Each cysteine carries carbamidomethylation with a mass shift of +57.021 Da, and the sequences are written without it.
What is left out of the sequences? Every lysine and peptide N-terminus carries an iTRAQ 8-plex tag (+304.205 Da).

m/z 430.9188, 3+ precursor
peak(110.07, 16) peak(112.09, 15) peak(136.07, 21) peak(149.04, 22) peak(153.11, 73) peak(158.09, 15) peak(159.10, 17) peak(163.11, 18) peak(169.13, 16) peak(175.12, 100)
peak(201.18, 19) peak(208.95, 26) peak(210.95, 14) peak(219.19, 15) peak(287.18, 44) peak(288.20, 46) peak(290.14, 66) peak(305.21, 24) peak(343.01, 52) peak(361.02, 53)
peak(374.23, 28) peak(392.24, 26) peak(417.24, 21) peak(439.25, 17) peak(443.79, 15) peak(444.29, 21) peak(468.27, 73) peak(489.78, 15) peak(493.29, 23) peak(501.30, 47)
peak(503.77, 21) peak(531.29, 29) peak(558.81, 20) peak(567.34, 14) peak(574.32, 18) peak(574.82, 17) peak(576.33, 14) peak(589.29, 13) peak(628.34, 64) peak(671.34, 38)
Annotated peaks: y1+ (175.12); y2+ (290.14); y5+ (589.29); b5++ (443.79); b6++ (501.30); b7++ (558.81); y1-NH3+ (158.09); Imm-R-NH3 (112.09); cleaved tag (305.21)
Peptide call: RLQLADDR
Assignment confidence: 0.90
Other candidates: -
Modified residues: only the fixed ones; Formula: C47[13C]7H95N18[15N]O17; Error: -1.0 ppm; Cleavages seen: 4 of 7; Protein match: FAS1 domain-containing protein (PTTT1_LOCUS45445, A0A8J9TC90); Position in protein: 99-106; Measured neutral mass: 1289.735 Da; Order not fixed by the main ion series: R1-Q3, L4-A5

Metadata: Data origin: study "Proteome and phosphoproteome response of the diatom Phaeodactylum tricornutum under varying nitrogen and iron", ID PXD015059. The sample was obtained from Phaeodactylum tricornutum. Conditions of this sample: material: cells. The proteins had been digested by trypsin. The instrument used was LTQ Orbitrap Velos.